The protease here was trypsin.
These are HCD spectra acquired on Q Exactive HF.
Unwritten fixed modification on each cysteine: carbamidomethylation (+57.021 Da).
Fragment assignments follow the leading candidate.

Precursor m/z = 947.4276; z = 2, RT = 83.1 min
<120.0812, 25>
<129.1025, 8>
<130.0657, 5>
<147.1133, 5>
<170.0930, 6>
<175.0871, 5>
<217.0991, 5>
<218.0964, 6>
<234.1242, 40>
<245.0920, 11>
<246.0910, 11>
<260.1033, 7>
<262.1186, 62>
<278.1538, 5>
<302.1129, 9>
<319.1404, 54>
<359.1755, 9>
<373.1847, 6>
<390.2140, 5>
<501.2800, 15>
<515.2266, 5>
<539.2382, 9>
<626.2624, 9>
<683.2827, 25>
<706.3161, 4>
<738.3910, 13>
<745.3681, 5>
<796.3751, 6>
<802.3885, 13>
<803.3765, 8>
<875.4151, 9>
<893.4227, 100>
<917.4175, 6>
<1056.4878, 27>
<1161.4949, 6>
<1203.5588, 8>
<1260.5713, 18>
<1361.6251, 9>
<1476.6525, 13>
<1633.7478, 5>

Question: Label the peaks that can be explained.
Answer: {"y8": 893.42, "b2": 262.12, "b3": 319.14, "a2": 234.12, "y9": 1056.49, "y6": 683.28, "imm. F": 120.08, "y11": 1260.57, "y13": 1476.65, "b2-NH3": 245.09, "y5": 626.26, "b3-NH3": 302.11, "y8-H2O": 875.42, "y12": 1361.63, "y4": 539.24, "y1-H2O": 129.10, "y10": 1203.56, "y7": 796.38, "b5-H2O": 515.23, "y2": 278.15, "y1": 147.11}

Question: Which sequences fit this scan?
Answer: NFGVDTGFYPLGSCTMK, 0.99

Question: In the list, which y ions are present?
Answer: y1, y2, y4, y5, y6, y7, y8, y9, y10, y11, y12 and y13.

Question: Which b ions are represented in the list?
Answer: b2 and b3.

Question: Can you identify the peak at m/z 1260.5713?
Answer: The ion observed at m/z 1260.5713 is y11. It represents the last 11 residues (GFYPLGSCTMK), charge 1+.